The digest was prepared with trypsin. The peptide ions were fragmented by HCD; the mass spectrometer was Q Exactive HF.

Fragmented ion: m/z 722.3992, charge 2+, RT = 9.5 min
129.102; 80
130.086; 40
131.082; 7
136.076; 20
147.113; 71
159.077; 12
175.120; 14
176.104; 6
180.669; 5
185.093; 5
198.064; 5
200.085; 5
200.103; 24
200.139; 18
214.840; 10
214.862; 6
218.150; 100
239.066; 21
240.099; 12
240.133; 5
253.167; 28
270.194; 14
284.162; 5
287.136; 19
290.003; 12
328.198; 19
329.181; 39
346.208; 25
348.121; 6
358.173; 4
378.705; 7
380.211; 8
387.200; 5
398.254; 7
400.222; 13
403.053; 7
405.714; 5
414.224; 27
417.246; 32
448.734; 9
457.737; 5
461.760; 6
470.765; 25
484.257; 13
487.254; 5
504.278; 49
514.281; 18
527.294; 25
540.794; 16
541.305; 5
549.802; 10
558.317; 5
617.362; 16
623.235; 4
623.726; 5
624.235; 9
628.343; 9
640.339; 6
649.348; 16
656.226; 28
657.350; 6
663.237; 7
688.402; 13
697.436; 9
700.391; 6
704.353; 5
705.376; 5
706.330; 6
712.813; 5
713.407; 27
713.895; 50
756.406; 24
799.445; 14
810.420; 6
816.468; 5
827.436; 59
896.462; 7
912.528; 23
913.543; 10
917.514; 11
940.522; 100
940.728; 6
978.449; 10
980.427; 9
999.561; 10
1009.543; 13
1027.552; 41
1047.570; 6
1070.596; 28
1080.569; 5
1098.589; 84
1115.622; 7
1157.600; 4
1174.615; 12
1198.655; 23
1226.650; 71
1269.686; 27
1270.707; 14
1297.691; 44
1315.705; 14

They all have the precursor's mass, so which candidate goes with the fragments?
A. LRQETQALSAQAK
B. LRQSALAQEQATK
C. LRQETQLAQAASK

Candidate A: LRQETQALSAQAK.

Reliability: 99%
Peak annotations: y1 147.11; y2 218.15; y3 346.21; y4 417.25; y5 504.28; y6 617.36; y7 688.40; y8 816.47; y9 917.51; y11 1174.62; b2 270.19; b3 398.25; b4 527.29; b5 628.34; b6 756.41; b6^2 378.71; b7 827.44; b7^2 414.22; b8 940.52; b8^2 470.77; b9 1027.55; b9^2 514.28; b10 1098.59; b10^2 549.80; b11 1226.65; b12 1297.69; b12^2 649.35; y1-18 129.10; y1-17 130.09; y2-18 200.14; y3-18 328.20; y3-17 329.18; y4-17 400.22; y5-17 487.25; y12-17^2 657.35; b2-17 253.17; b7-17 810.42; b7-17^2 405.71; b8-18^2 461.76; b9-18 1009.54; b10-18 1080.57; b10-18^2 540.79; b12-18^2 640.34; a7 799.45; a8 912.53; a9 999.56; a10 1070.60; a11 1198.66; a12 1269.69; precursor-17^2 713.90; SA-28 internal 131.08; SA internal 159.08; QA internal 200.10; SAQ internal 287.14; SAQA internal 358.17